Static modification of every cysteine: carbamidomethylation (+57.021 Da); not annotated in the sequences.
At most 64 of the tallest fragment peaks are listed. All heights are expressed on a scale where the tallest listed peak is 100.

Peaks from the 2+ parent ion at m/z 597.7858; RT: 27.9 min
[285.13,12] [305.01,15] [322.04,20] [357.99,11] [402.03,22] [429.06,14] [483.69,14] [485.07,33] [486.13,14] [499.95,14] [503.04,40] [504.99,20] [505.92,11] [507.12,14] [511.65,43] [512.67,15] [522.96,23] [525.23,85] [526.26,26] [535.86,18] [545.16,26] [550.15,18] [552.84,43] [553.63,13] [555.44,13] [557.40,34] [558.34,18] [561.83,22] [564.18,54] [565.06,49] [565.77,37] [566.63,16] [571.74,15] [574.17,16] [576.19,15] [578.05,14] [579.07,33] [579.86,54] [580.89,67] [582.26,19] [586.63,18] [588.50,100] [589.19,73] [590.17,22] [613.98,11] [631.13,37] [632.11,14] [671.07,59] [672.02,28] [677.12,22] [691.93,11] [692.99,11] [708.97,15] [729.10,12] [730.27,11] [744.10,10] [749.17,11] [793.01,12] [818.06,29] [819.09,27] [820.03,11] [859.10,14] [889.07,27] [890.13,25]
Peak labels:
* 402.03 = y4
* 503.04 = y5 +T
* 631.13 = y6 +Q
* 744.10 = y7 +I
* 859.10 = y8 +D
* 511.65 = y9++ +Y
* 564.18 = b5
* 588.50 = prec-H2O++
* 632.11 = y6 iso1
Possible identities: {"GDYDIQTGPTK": "high"}
PTMs: none | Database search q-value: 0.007 | Precursor neutral mass: 1193.557 Da | Residues whose order the peaks leave open: G1-D2, G8-K11

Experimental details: Digestion was done with trypsin. The fragmentation method was CID. MS2 resolution: low (0.5 m/z tolerance).